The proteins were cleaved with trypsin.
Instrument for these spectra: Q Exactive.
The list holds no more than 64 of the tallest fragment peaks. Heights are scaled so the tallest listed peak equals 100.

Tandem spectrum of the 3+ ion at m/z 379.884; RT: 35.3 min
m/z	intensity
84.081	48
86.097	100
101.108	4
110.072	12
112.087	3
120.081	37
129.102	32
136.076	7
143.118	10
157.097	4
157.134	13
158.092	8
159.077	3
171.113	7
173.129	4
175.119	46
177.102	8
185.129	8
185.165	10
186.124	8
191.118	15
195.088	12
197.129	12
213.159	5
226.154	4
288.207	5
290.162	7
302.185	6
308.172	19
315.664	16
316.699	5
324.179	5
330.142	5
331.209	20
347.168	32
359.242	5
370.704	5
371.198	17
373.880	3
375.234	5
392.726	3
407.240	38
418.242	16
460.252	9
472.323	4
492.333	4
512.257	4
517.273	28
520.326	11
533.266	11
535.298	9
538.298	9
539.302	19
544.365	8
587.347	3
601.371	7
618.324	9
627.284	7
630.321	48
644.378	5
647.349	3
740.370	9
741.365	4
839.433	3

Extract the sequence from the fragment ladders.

Precursor m/z 379.884, charge 3+, neutral mass 1136.630 Da.

y ions, from the C-terminus, starting at water plus a proton (19.018):
y1 175.119: +156.101 = R
y3 347.168: +172.049 = maybe D + G; order not shown
y4 460.252: +113.084 = L/I
y5 517.273: +57.021 = G
y6 618.324: +101.051 = T
Going from the last y ion to the whole peptide (MH+): 519.31 = unidentified residues

b ladder (N-terminus first), start = proton (1.007):
b2 195.088: +194.081 = maybe G + H; order not shown
b3 308.172: +113.084 = L/I
b4 407.240: +99.068 = V
b5 520.326: +113.086 = L/I

Together the steps give [gap 194.081]LVLTGL[gap 172.049]R, with each open stretch written as its mass. L is written for L/I.

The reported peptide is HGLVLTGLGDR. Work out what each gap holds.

194.081 Da is HG, whose residues add up to 194.080.
172.049 Da is GD, whose residues add up to 172.048.
Calculated mass 1136.630 Da; observed 1136.630 Da.

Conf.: 99%
Identified fragments: y(1) at 175.119 | y(3) at 347.168 | y(4) at 460.252 | y(5) at 517.273 | y(6) at 618.324 | b(2) at 195.088 | b(3) at 308.172 | b(4) at 407.240 | b(5) at 520.326 | y(1)-NH3 at 158.092 | y(3)-NH3 at 330.142 | b(3)-H2O at 290.162 | b(6)-H2O++ at 302.185 | a(5) at 492.333 | parent-H2O+++ at 373.880 | int(GL-CO) at 143.118 | int(TG) at 159.077 | int(GL) at 171.113 | int(LV-CO) at 185.165 | int(LV) at 213.159 | immonium L/I at 86.097 | immonium H at 110.072 | immonium R-NH3 at 112.087